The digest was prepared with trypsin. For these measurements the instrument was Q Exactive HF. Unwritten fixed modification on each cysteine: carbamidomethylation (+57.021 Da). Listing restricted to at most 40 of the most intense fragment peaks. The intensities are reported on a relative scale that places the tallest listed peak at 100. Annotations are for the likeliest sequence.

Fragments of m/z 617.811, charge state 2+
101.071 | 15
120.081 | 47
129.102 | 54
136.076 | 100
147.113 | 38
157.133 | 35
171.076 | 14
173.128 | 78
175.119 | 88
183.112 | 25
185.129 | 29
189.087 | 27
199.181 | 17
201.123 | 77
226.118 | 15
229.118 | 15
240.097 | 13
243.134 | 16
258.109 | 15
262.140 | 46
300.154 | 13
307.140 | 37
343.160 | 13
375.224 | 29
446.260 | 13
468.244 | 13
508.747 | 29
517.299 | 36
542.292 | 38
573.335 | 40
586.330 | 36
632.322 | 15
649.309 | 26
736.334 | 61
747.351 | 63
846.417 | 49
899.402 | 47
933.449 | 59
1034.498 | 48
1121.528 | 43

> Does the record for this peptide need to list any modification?
None to report.

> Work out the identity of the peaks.
129.102 y1-H2O | 147.113 y1 | 157.133 int AI-CO | 171.076 int ST-H2O | 173.128 a2 | 183.112 b2-H2O | 185.129 int AI | 189.087 int ST | 201.123 b2 | 229.118 int ID | 258.109 int DAA | 262.140 y2 | 300.154 int AID | 375.224 y3 | 446.260 y4 | 508.747 y10-H2O(2+) | 517.299 y5 | 632.322 y6 | 747.351 y7 | 846.417 y8 | 933.449 y9 | 1034.498 y10 | 1121.528 y11

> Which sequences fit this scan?
LSTSVDDAAIDK (prob. 0.99)

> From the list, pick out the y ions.
y1, y2, y3, y4, y5, y6, y7, y8, y9, y10 and y11.